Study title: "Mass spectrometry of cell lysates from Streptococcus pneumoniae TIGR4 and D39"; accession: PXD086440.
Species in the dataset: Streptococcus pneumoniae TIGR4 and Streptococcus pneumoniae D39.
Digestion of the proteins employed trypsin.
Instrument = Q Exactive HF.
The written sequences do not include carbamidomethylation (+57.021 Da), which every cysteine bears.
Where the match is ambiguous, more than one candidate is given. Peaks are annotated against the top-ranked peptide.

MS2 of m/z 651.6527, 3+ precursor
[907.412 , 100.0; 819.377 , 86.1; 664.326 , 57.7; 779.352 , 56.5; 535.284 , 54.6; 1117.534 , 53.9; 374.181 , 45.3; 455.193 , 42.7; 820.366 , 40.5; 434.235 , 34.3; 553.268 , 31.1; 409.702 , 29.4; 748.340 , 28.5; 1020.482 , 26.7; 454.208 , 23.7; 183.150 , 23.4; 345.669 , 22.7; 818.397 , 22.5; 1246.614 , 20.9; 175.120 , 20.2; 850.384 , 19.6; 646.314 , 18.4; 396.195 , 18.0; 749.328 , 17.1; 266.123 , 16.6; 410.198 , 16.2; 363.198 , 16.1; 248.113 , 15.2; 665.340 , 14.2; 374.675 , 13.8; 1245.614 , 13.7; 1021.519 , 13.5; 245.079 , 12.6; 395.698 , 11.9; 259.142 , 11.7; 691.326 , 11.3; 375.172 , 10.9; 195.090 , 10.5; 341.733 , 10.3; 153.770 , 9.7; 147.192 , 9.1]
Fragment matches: y1 at 175.120, a3 at 259.142, HGA internal at 266.123, b7-H2O 2+ at 345.669, y3 at 363.198, b8-H2O 2+ at 374.181, b8-NH3 2+ at 374.675, b9-H2O 2+ at 409.702, b9-NH3 2+ at 410.198, y4 at 434.235, y9 2+ at 454.208, b5-NH3 at 455.193, y5 at 535.284, b6-H2O at 553.268, y6-H2O at 646.314, y6 at 664.326, b7-NH3 at 691.326, b8-NH3 at 748.340, y7 at 779.352, b9-H2O at 818.397, b9-NH3 at 819.377, y8 at 850.384, y9 at 907.412, y10 at 1020.482, y11 at 1117.534, y13 at 1245.614, y13 isotope at 1246.614
Candidate peptides: {"QGTNAVHGAPLGADETASTR": "high"}
Modifications: none; Formula: C79H129N27O31; Precursor mass error: +0.8 ppm; Cleavages seen: 11 of 19; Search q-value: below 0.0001; Protein match: Probable transketolase (tkt, P22976); Species: Streptococcus pneumoniae; Precursor neutral mass: 1951.936 Da; Order not fixed by the main ion series: Q1-H7, G8-A9, S18-T19